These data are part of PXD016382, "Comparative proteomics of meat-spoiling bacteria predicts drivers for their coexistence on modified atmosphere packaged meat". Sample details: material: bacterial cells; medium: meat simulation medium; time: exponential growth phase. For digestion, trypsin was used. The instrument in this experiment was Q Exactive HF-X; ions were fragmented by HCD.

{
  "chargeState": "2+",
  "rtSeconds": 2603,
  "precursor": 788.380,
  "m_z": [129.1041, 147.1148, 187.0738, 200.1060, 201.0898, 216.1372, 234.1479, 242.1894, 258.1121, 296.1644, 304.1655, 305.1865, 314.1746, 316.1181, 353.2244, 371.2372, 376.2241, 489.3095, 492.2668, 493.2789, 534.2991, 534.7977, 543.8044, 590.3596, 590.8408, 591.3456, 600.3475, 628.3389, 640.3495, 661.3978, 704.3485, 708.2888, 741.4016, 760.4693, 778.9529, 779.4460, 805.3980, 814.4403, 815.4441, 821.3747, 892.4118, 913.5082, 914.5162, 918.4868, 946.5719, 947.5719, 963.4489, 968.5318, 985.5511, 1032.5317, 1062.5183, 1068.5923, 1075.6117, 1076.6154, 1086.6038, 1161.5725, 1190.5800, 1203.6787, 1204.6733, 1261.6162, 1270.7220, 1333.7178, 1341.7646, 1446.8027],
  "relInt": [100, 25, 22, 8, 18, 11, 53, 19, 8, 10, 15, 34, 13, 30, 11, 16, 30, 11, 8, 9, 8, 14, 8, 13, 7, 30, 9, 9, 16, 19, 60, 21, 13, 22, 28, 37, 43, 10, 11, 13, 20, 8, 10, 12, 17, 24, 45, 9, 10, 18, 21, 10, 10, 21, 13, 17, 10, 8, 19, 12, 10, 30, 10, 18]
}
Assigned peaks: 704.35 -> y6, 805.40 -> y7, 316.12 -> b3, 187.07 -> b2, 1032.53 -> y9, 1161.57 -> y10, 640.35 -> y6-CH4SO, 741.40 -> y7-CH4SO, 918.49 -> y8, 968.53 -> y9-CH4SO, 492.27 -> y4
Candidate: GEEVENLTPDIM(+15.99)GR 99%
Molecular formula: C64H106N18O26S
Bonds covered: 8 of 13
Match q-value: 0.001
Protein's organism: Carnobacterium maltaromaticum
Cleavage: one end was not made by the enzyme
Order not fixed by the main ion series: G1-E2, P9-D10, I11-R14